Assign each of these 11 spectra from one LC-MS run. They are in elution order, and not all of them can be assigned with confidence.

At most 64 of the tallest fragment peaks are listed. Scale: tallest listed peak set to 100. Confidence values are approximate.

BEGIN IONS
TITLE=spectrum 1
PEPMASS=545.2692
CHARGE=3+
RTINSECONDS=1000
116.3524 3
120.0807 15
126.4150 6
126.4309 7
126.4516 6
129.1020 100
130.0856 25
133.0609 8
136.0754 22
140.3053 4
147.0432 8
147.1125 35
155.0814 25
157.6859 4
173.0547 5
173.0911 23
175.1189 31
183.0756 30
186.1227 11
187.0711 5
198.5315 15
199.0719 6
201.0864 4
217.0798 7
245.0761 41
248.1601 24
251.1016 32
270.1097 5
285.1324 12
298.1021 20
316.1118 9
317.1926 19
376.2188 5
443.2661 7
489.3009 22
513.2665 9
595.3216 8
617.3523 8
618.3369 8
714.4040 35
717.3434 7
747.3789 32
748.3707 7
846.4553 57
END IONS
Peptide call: EADEASGKVEELQTK (99%)
Calculated monoisotopic mass: 1632.7843 Da
Error: +0.9 ppm
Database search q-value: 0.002
Organism: Sordaria macrospora
Precursor neutral mass: 1632.786 Da
Fragment matches:
129.1020 y1-H2O
130.0856 y1-NH3
147.1125 y1
173.0911 a2
183.0756 b2-H2O
201.0864 b2
248.1601 y2
298.1021 b3-H2O
316.1118 b3
376.2188 y3
489.3009 y4
595.3216 y11^2
618.3369 y5
747.3789 y6
846.4553 y7

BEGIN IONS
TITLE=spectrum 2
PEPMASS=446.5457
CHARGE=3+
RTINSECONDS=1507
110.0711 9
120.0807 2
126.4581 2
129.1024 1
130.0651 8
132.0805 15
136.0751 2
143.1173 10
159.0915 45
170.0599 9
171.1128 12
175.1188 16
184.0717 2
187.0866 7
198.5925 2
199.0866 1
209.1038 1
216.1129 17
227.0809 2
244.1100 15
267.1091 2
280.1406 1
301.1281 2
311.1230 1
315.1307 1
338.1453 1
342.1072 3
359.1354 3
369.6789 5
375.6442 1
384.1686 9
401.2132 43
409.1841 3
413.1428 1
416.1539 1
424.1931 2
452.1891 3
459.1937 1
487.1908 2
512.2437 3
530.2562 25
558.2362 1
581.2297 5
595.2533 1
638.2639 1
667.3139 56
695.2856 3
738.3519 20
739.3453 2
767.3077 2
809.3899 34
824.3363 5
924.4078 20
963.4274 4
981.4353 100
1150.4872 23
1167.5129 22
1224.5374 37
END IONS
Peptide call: LGWGDAAHEPER (99%)
Calculated monoisotopic mass: 1336.6160 Da
Error: -0.6 ppm
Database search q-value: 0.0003
Organism: Sordaria macrospora
Precursor neutral mass: 1336.615 Da
Fragment matches:
110.0711 imm H
143.1173 a2
159.0915 imm W
171.1128 b2
175.1188 y1
209.1038 int AH
216.1129 int GW-CO
244.1100 int GW
267.1091 int HE
280.1406 int AAH
301.1281 int GWG
315.1307 int GDAA
338.1453 int AHE
359.1354 int WGD
369.6789 y6^2
401.2132 y3
409.1841 int AAHE
416.1539 int GWGD
512.2437 y4-H2O
530.2562 y4
667.3139 y5
738.3519 y6
809.3899 y7
924.4078 y8
963.4274 y9-H2O
981.4353 y9
1150.4872 y10-NH3
1167.5129 y10
1224.5374 y11

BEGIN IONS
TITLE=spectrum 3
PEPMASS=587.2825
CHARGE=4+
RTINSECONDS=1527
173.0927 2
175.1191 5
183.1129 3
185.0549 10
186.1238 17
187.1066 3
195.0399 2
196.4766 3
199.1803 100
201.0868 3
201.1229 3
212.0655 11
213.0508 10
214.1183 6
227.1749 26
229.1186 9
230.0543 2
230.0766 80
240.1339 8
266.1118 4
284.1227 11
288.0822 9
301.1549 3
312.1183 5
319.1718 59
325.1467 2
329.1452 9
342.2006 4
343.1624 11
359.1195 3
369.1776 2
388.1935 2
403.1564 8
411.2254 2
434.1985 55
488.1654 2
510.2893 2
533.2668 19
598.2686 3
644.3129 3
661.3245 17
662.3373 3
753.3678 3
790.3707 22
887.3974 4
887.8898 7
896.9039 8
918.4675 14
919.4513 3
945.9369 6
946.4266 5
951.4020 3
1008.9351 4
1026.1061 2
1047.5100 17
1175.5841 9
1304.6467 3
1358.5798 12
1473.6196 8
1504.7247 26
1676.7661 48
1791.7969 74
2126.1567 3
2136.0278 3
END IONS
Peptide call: LLDNVDGDAEEKEKEQVN(+0.98)GSR (99%)
Calculated monoisotopic mass: 2345.0983 Da
Error: +1.1 ppm
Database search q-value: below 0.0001
Organism: Sordaria macrospora
Precursor neutral mass: 2345.101 Da
Fragment matches:
173.0927 int AE-CO
175.1191 y1
186.1238 int NV-CO
199.1803 a2
201.0868 int AE
201.1229 int LD-CO
214.1183 int NV
227.1749 b2
229.1186 int LD
230.0766 int DN
288.0822 int DGD
319.1718 y3
329.1452 int DNV
342.2006 b3
343.1624 int LDN
359.1195 int DGDA
434.1985 y4
533.2668 y5
644.3129 y11-NH3^2
661.3245 y6
790.3707 y7
887.3974 y16-H2O^2
887.8898 y16-NH3^2
918.4675 y8
945.9369 y17^2
1047.5100 y9
1175.5841 y10
1304.6467 y11
1504.7247 y13
1676.7661 y15
1791.7969 y16

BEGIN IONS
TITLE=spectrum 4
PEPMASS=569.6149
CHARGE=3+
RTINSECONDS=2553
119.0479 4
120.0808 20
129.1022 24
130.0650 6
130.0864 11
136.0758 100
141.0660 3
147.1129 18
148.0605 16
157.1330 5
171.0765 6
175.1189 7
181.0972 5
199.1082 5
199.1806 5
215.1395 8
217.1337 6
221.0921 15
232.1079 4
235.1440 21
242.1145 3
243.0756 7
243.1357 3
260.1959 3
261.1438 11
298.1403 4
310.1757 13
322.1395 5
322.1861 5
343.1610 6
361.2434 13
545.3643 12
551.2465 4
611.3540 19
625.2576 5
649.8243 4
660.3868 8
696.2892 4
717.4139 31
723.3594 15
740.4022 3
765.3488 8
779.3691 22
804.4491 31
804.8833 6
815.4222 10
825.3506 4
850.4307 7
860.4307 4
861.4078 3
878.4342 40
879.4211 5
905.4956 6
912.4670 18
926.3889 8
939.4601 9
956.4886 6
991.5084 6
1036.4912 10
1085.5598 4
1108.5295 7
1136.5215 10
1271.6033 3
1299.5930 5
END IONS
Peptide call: YGTTYGASTSGDALTLK selected as M+1 (99%)
Calculated monoisotopic mass: 1704.8206 Da
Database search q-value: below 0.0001
Organism: Sordaria macrospora
Precursor neutral mass: 1705.823 Da (M+1 peak)
Fragment matches:
129.1022 y1-H2O
130.0864 y1-NH3
136.0758 imm Y
147.1129 y1
221.0921 b2
260.1959 y2
322.1395 b3
322.1861 y6-NH3^2
361.2434 y3
545.3643 y5
625.2576 b6-H2O
660.3868 y6
696.2892 b7-H2O
717.4139 y7
804.4491 y8
905.4956 y9

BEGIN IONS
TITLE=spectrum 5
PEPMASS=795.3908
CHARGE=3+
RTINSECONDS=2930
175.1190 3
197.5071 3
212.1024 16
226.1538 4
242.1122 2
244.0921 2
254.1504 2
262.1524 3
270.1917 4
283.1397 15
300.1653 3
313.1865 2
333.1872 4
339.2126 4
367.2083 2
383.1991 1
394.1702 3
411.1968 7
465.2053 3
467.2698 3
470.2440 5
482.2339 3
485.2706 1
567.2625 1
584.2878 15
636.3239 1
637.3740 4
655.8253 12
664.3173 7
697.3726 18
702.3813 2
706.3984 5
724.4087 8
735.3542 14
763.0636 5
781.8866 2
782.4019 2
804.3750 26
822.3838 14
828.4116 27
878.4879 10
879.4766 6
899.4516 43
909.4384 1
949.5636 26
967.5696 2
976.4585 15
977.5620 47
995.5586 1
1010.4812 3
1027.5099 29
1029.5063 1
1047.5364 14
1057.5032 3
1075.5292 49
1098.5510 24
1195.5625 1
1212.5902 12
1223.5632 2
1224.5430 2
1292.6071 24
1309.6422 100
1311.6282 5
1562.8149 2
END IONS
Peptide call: RLS(+79.97)QVASPGVPNAQAMLNHASR (98%)
Calculated monoisotopic mass: 2383.1580 Da
Error: -3.1 ppm
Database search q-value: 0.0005
Organism: Sordaria macrospora
Precursor neutral mass: 2383.151 Da
Fragment matches:
175.1190 y1
212.1024 int PN
242.1122 int SPG
254.1504 int PGV
262.1524 y2
270.1917 b2
283.1397 int PNA
333.1872 y3
339.2126 b3-H3PO4
411.1968 int PNAQ
467.2698 b4-H3PO4
470.2440 y4
482.2339 int PNAQA
567.2625 y5-NH3
584.2878 y5
636.3239 a5
637.3740 b6-H3PO4
664.3173 b5
697.3726 y6
724.4087 b7-H3PO4
735.3542 b6
781.8866 y15^2
804.3750 b7-H2O
822.3838 b7
828.4116 y7
878.4879 b9-H3PO4
899.4516 y8
976.4585 b9
977.5620 b10-H3PO4
1010.4812 y9-NH3
1027.5099 y9
1047.5364 a10
1075.5292 b10
1098.5510 y10
1195.5625 y11-NH3
1212.5902 y11
1292.6071 y12-NH3
1309.6422 y12

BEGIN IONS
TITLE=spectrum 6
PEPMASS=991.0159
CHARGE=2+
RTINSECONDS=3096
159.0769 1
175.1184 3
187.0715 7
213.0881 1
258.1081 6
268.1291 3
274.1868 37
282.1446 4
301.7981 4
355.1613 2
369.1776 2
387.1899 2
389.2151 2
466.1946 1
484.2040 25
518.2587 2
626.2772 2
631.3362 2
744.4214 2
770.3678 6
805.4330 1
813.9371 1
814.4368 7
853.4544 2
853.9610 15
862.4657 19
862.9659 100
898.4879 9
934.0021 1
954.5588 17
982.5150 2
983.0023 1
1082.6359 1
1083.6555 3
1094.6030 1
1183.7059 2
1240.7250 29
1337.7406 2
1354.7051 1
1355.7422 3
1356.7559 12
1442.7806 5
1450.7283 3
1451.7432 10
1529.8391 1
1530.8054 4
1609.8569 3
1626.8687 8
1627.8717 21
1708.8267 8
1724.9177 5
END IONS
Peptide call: DAAPPSSN(+0.98)GTKPILIEDVR (99%)
Calculated monoisotopic mass: 1980.0164 Da
Error: +0.4 ppm
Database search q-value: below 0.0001
Organism: Sordaria macrospora
Precursor neutral mass: 1980.017 Da
Fragment matches:
159.0769 a2
175.1184 y1
187.0715 b2
258.1081 b3
274.1868 y2
282.1446 int PPS
355.1613 b4
369.1776 int PPSS
389.2151 y3
484.2040 int PPSSN(+0.98)
518.2587 y4
626.2772 b7
631.3362 y5
744.4214 y6
805.4330 y15-NH3^2
813.9371 y15^2
853.4544 y16-H2O^2
853.9610 y16-NH3^2
862.4657 y16^2
954.5588 y8
1183.7059 y10
1240.7250 y11
1337.7406 y12-H2O
1355.7422 y12
1442.7806 y13
1609.8569 y15-NH3
1626.8687 y15

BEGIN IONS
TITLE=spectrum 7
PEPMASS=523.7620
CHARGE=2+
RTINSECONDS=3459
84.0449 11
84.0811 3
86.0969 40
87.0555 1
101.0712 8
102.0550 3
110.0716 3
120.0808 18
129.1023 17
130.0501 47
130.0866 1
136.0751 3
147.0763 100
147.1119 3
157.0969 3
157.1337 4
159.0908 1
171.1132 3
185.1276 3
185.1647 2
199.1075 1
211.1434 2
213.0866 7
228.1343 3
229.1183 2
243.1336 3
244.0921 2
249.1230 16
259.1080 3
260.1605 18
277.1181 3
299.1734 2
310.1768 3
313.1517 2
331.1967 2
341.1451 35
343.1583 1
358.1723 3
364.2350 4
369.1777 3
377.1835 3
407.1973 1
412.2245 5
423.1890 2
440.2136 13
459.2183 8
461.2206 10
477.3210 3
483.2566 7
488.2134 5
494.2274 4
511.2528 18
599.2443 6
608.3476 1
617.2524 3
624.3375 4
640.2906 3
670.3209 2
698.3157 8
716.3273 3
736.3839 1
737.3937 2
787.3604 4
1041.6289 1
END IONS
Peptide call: EFPDQVAIQ (98%)
Calculated monoisotopic mass: 1045.5080 Da
Error: +1.4 ppm
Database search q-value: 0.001
Organism: Sordaria macrospora
Precursor neutral mass: 1045.509 Da
Fragment matches:
84.0449 imm E-H2O
86.0969 imm L/I
101.0712 imm Q
102.0550 a1
120.0808 imm F
130.0501 y1-NH3
147.0763 y1
157.1337 int AI-CO
171.1132 int VA
185.1276 int AI
213.0866 int PD
228.1343 int QV
243.1336 y2-NH3
244.0921 int DQ
249.1230 a2
259.1080 b2-H2O
260.1605 y2
277.1181 b2
299.1734 int QVA
331.1967 y3
341.1451 int PDQ
343.1583 int DQV
440.2136 int PDQV
488.2134 int FPDQ
511.2528 int PDQVA
599.2443 b5-H2O
617.2524 b5
624.3375 int PDQVAI
698.3157 b6-H2O
716.3273 b6
787.3604 b7

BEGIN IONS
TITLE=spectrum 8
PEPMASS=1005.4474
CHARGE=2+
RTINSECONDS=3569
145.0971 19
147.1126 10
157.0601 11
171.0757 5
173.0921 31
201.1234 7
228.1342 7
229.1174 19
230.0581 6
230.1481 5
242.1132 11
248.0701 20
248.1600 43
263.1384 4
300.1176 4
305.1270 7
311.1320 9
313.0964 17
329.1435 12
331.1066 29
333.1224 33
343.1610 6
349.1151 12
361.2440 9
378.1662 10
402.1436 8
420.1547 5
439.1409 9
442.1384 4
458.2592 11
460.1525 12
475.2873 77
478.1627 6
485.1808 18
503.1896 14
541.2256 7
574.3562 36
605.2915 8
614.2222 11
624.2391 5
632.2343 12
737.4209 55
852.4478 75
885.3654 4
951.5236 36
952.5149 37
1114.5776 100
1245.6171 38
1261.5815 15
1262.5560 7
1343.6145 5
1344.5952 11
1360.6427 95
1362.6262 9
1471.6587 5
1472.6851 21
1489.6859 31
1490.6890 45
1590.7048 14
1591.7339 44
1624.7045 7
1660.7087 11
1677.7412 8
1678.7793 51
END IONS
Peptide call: TAC(+57.02)STEN(+0.98)MYVDYVNITK (99%)
Calculated monoisotopic mass: 2008.8758 Da
Error: +2.2 ppm
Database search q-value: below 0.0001
Organism: Sordaria macrospora
Precursor neutral mass: 2008.880 Da
Fragment matches:
145.0971 a2
147.1126 y1
173.0921 b2
228.1342 int NI
230.0581 int C(+57.02)S-H2O
230.1481 y2-H2O
248.0701 int C(+57.02)S
248.1600 y2
263.1384 int YV
305.1270 a3
331.1066 int C(+57.02)ST-H2O
333.1224 b3
349.1151 int C(+57.02)ST
361.2440 y3
378.1662 int YVD
402.1436 b4-H2O
420.1547 b4
458.2592 y4-NH3
475.2873 y4
478.1627 int C(+57.02)STE
503.1896 b5-H2O
541.2256 int YVDY
574.3562 y5
632.2343 b6-H2O
737.4209 y6
852.4478 y7
1114.5776 y9
1245.6171 y10
1343.6145 y11-NH3
1360.6427 y11
1489.6859 y12
1490.6890 y12 M+1

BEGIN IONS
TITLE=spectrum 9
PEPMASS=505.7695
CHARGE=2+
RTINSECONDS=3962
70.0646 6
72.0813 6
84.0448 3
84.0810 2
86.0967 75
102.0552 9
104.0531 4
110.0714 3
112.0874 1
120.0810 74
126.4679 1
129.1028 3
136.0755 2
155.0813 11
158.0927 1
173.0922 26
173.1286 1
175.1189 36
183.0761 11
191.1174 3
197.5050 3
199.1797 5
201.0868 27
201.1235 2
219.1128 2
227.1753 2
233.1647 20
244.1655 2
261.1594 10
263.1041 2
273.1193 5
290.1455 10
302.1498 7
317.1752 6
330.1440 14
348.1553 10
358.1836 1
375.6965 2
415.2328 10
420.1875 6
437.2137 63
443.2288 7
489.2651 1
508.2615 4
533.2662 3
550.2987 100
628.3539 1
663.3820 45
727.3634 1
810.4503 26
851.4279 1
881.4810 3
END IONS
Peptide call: EAFILFDR (40%); EAFILDFR (35%)
The order of two neighbouring residues is in doubt.
Precursor neutral mass: 1009.524 Da
Fragment matches under the best match:
84.0448 imm E-H2O
86.0967 imm L/I
102.0552 a1
112.0874 imm R-NH3
120.0810 imm F
158.0927 y1-NH3
173.0922 a2
175.1189 y1
183.0761 b2-H2O
191.1174 int AF-CO
199.1797 int IL-CO
201.0868 b2
219.1128 int AF
227.1753 int IL
233.1647 int FI-CO
261.1594 int FI
263.1041 int FD
273.1193 y2-NH3
290.1455 y2
330.1440 b3-H2O
348.1553 b3
420.1875 y3-NH3
437.2137 y3
443.2288 b4-H2O
533.2662 y4-NH3
550.2987 y4
663.3820 y5
810.4503 y6
881.4810 y7

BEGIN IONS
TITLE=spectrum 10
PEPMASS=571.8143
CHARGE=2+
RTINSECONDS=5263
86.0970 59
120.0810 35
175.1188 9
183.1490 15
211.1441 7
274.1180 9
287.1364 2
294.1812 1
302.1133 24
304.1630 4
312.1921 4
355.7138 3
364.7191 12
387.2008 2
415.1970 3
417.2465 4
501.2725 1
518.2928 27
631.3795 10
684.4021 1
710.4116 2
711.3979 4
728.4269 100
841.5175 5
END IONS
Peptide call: GN(-17.03)FLPITIER (70%)
Precursor neutral mass: 1141.614 Da
Fragment matches:
86.0970 imm L/I
120.0810 imm F
175.1188 y1
183.1490 int LP-CO
211.1441 int LP
274.1180 a3
287.1364 y2-NH3
294.1812 int PIT-H2O
302.1133 b3
304.1630 y2
312.1921 int PIT
355.7138 y6-H2O^2
364.7191 y6^2
387.2008 a4
415.1970 b4
417.2465 y3
501.2725 y4-NH3
518.2928 y4
631.3795 y5
710.4116 y6-H2O
711.3979 y6-NH3
728.4269 y6
841.5175 y7

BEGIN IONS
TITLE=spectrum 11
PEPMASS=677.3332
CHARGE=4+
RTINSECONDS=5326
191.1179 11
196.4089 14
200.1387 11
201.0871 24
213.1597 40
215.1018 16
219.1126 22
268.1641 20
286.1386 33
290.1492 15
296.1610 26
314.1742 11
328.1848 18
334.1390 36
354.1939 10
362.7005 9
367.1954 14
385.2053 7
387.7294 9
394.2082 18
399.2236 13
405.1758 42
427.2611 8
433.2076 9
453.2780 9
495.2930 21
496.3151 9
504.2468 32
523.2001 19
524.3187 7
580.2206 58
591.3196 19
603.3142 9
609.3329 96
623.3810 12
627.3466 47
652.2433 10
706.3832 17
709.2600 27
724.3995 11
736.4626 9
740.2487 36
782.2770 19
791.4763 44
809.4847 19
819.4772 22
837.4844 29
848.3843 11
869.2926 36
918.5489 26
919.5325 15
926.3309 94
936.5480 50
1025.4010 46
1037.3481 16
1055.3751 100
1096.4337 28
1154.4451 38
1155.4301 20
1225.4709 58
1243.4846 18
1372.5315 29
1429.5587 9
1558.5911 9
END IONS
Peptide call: EAIAKNPIVIVDAFAVWC(+57.02)GPC(+305.07)K (90%)
Calculated monoisotopic mass: 2705.3016 Da
Error: +0.8 ppm
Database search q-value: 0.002
Organism: Sordaria macrospora
Precursor neutral mass: 2705.304 Da
Fragment matches:
191.1179 int AF-CO
200.1387 int AK
201.0871 b2
213.1597 int IV
215.1018 int VD
219.1126 int AF
286.1386 int VDA
290.1492 int AFA
296.1610 b3-H2O
314.1742 b3
328.1848 int IVD
334.1390 int DAF
354.1939 b7-NH3^2
362.7005 b7^2
367.1954 b4-H2O
385.2053 b4
399.2236 int IVDA
405.1758 int DAFA
433.2076 int VDAF
495.2930 b5-H2O
609.3329 b6-H2O
627.3466 b6
652.2433 y3
706.3832 b7-H2O
709.2600 y4
724.3995 b7
809.4847 a8
819.4772 b8-H2O
837.4844 b8
869.2926 y5
918.5489 b9-H2O
919.5325 b17^2
936.5480 b9
1055.3751 y6
1154.4451 y7
1225.4709 y8
1372.5315 y9
1558.5911 y11

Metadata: Source species: Sordaria macrospora. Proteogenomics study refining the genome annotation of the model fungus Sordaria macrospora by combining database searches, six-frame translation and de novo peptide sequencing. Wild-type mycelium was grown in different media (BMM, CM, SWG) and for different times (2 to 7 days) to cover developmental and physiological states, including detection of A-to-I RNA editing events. Conditions of this sample: strain: R19027 (wild type); genotype: wild type; genome: PRJNA391581; material: mycelium; time: 7 days; medium: BMM liquid medium; method: trypsin digestion, pH 8. Digestion: trypsin.